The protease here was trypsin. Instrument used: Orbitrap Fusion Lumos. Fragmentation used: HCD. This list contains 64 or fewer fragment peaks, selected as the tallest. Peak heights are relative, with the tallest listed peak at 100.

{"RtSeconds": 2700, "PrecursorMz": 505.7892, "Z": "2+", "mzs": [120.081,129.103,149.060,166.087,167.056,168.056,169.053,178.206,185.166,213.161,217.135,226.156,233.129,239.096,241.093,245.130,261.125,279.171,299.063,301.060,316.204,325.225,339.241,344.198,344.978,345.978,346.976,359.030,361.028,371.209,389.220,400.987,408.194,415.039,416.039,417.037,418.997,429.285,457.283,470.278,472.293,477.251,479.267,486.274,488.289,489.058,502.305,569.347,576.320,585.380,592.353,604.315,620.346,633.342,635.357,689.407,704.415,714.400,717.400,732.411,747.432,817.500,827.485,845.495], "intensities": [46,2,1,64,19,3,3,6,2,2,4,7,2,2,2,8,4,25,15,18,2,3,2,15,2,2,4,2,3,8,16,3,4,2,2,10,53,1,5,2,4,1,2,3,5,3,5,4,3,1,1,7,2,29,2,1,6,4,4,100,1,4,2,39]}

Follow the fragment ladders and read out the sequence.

With a charge of 2+, the precursor at m/z 505.7892 amounts to 1009.564 Da as a neutral molecule.

The b ladder begins at 1.007 (a proton) and is read from the N-terminus:
b2 226.156: +225.149 = maybe K + P; order not shown
b3 389.220: +163.064 = Y
b4 486.274: +97.054 = P
b5 633.342: +147.068 = F
b6 732.411: +99.069 = V
b7 845.495: +113.084 = L/I
MH+ minus water minus the last b ion: 147.07 = F

These singly charged ions give only part of the sequence: <225.149>YPFVLF. L is written for L/I.

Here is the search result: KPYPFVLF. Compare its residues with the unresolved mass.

KP weighs 225.148, for the gap of 225.149.
Total: 1009.564 Da calculated, 1009.564 Da from the precursor.

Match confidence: near certain, 99%
Labelled peaks:
120.081	imm(F)
166.087	y1
185.166	internal VL-CO
213.161	internal VL
217.135	internal PF-CO
226.156	b2
233.129	internal PY-CO
245.130	internal PF
261.125	internal PY
279.171	y2
344.198	internal PFV
371.209	b3-H2O
389.220	b3
408.194	internal YPF
457.283	internal PFVL
486.274	b4
604.315	internal PYPFV
633.342	b5
704.415	a6
714.400	b6-H2O
717.400	internal PYPFVL
732.411	b6
817.500	a7
827.485	b7-H2O
845.495	b7